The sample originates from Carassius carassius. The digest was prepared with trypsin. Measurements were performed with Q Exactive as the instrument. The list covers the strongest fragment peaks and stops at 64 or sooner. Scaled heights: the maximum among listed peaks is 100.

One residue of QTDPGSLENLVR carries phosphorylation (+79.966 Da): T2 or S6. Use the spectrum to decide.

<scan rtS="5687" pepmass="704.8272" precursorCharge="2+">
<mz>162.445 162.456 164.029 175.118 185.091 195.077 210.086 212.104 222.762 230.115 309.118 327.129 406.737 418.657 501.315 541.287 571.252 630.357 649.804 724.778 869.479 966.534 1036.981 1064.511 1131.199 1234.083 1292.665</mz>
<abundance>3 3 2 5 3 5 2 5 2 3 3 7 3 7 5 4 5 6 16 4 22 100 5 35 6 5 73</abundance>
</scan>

There is a fit between b2 at 230.115 and y9 at 1064.511 and S6, and none between b2 at 230.115 and y9 at 1064.511 and T2. Position of the modification: S6. Written out: QTDPGS[+79.9663]LENLVR.

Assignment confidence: 99%
Assigned peaks: 175.12 is y1 | 212.10 is b2-H2O | 230.12 is b2 | 327.13 is b3-H2O | 406.74 is y7-H3PO4++ | 501.32 is y4 | 541.29 is y10-H3PO4++ | 630.36 is y5 | 869.48 is y8-H3PO4 | 966.53 is y9-H3PO4 | 1064.51 is y9